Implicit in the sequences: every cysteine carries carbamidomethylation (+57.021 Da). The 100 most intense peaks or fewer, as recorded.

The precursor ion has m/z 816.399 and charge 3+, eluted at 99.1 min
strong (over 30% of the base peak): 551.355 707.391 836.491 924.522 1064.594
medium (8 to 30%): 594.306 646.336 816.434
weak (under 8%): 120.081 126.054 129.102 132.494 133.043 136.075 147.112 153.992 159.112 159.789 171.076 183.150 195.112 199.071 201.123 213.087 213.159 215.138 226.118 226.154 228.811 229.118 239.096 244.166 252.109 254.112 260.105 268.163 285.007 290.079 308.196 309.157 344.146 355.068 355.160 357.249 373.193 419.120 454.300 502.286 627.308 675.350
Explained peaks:
147.112 → y1
244.166 → y2
357.249 → y3
454.300 → y4
551.355 → y5
836.491 → y8
1064.594 → y10
260.105 → b2
373.193 → b3
129.102 → y1-H2O
226.154 → y2-H2O
195.112 → internal PP
201.123 → internal LS
229.118 → internal EV
268.163 → internal AVP
290.079 → internal CE
308.196 → internal PPL
344.146 → internal EVD
419.120 → internal CEE
133.043 → C(cam) immonium
136.075 → Y immonium
Leading candidate: VCLSGSVYCEEVDIDAVPPLPK
Match confidence: high, 90%
Chemical formula: C107H171N25O36S2
Theoretical neutral mass: 2446.1760 Da
Cleavages seen: 9 of 21
Species: Homo sapiens
Neutral mass: 2446.175 Da

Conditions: The sample analysed here came from Homo sapiens. Conditions of this sample: clinical group: ovarian cancer metastasis; extract: ECM enrichment, urea solubilization, trypsin digest. Proteins were cut into peptides with trypsin. The experiment used Q Exactive as its mass spectrometer.